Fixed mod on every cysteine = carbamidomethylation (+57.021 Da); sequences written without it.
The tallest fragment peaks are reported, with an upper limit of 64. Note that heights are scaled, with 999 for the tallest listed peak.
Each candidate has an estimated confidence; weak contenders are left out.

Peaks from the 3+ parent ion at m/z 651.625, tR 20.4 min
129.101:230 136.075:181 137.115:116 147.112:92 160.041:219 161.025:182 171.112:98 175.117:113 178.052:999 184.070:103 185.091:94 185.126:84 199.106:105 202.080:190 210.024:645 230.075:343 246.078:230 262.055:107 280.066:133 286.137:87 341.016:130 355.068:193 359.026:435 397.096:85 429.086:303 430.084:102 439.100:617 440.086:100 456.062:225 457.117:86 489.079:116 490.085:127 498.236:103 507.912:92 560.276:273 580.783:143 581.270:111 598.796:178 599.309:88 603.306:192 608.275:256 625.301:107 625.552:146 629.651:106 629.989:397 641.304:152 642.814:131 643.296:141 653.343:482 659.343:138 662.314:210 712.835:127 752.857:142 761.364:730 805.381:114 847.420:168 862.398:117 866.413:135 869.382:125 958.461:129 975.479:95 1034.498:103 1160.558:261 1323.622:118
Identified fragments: 136.075 [imm(Y)], 137.115 [y1-H2O+], 202.080 [a2+], 230.075 [b2+], 580.783 [y10++], 653.343 [y5+], 662.314 [y11++], 712.835 [y12++], 752.857 [y13-NH3++], 761.364 [y13++], 847.420 [y7+], 862.398 [y15++], 958.461 [y8-NH3+], 975.479 [y8+], 1160.558 [y10+], 1323.622 [y11+]
Leading candidate: NDSDPTYGQQGHPNTWK[Label:13C(6)15N(2)]
Chance of being right: 99%
Close rivals: n/a
Formula: C77[13C]6H117N23[15N]2O30
Explained intensity: 28%
Bond coverage: 8 of 16
Protein: Lipoma-preferred partner (LPP, Q93052)
Neutral mass: 1951.853 Da
Order taken from the database: N1-D2, S3-D4, G8-Q9, G11-H12, P13-K17

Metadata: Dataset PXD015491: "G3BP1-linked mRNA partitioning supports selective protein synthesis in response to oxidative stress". The sample was prepared from Homo sapiens. SILAC (13C6-Arg, D4-Lys); APEX-G3BP1 or empty-vector APEX biotin-tyramide/H2O2 proximity labelling; streptavidin bead pull-down; light and heavy pull-downs mixed; Orbitrap Fusion Lumos LC-MS/MS. Recorded for this sample: strain: PC-3; material: cells; extract: streptavidin pull-down of APEX-biotinylated proteins; silac mix: light empty-vector APEX control and heavy APEX-G3BP1. enzyme=trypsin. Fragmentation by HCD; spectra measured on Orbitrap Fusion Lumos.